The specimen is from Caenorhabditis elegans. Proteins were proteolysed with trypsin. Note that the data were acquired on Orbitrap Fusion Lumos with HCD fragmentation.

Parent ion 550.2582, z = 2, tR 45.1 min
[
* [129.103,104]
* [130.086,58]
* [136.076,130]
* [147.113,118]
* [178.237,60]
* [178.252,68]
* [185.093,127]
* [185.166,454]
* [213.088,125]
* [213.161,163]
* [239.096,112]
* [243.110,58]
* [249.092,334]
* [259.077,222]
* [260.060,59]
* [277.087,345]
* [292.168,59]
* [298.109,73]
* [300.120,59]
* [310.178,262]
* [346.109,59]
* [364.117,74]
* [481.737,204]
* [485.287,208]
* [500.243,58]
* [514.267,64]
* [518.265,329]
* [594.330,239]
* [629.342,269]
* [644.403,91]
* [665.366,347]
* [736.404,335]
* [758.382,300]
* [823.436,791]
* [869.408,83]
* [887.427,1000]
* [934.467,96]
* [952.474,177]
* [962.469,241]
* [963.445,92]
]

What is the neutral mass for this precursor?
The neutral mass is 1098.502 Da, from (m/z − 1.00728) × 2.

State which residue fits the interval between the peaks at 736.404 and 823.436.
Delta = 87.032; match: serine (S) (residue mass 87.032).

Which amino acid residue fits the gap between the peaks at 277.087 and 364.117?
The separation is 87.030, consistent with serine (S) at residue mass 87.032.

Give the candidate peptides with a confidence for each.
M(ox)ESAAGNLYK
Estimated confidence: 0.99

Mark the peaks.
129.103 [y1-H2O], 130.086 [y1-NH3], 136.076 [immonium Y], 147.113 [y1], 213.088 [b2-CH4SO], 243.110 [int AGN], 249.092 [a2], 259.077 [b2-H2O], 277.087 [b2], 292.168 [y2-H2O], 300.120 [b3-CH4SO], 310.178 [y2], 346.109 [b3-H2O], 364.117 [b3], 518.265 [p-CH4SO^2], 594.330 [y5], 665.366 [y6], 736.404 [y7], 823.436 [y8], 934.467 [y9-H2O], 952.474 [y9]